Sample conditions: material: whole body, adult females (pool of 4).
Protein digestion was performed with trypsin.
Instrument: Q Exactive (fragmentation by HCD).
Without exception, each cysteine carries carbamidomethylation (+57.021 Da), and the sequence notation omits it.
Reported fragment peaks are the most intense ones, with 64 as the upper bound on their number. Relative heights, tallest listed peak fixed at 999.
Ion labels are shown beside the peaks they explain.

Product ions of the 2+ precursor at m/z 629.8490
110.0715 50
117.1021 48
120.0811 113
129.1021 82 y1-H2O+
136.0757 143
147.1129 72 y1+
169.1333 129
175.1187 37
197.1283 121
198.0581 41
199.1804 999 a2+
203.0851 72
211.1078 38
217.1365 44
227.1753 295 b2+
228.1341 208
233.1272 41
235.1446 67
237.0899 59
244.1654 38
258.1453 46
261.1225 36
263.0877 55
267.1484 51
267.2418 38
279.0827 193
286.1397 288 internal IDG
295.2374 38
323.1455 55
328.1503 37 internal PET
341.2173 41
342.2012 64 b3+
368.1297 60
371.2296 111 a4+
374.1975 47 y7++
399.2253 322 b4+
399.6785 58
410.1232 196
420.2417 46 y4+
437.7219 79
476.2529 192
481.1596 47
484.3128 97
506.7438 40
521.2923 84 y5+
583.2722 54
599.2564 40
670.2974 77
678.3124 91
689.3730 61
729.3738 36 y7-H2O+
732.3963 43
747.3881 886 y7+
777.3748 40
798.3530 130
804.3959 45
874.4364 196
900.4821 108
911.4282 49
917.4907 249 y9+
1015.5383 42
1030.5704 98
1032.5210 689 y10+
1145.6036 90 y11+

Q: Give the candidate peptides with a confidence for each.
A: IIDGLPETSSVK
Assignment confidence: firm
Apparently also in the isolation window: NAHFEAQLTPVSDPTMK [z=3] - b3+ 323.1455, y4+ 476.2529, b5+ 599.2564, b6+ 670.2974, y6+ 678.3124, b7+ 798.3530, y8+ 874.4364